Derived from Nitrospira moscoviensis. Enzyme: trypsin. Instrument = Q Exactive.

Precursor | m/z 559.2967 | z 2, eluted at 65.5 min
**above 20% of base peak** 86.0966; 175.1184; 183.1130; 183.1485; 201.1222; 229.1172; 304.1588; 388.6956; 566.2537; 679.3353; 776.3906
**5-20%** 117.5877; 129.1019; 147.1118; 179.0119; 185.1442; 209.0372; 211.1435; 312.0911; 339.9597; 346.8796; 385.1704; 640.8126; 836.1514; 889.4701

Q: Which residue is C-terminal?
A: Residue: arginine (R).

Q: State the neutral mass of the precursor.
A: With 1.00728 as the proton mass, (m/z − 1.00728) × 2 = 1116.579 Da.

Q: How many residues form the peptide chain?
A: 9 residues in total.

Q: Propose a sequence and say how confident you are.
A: EVLPLFDER
Conf.: very high

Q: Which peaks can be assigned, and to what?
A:
  175.12 y1
  304.16 y2
  566.25 y4
  679.34 y5
  776.39 y6
  388.70 y6++
  889.47 y7
  229.12 b2
  201.12 a2
  183.15 int. LP-CO
  211.14 int. LP
  86.10 imm. L/I

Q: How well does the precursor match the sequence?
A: Using the theoretical m/z of 559.2980, one obtains an error of -2.4 ppm.

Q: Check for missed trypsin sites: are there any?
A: None.

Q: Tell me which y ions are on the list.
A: y1, y2, y4, y5, y6 and y7.

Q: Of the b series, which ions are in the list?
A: b2.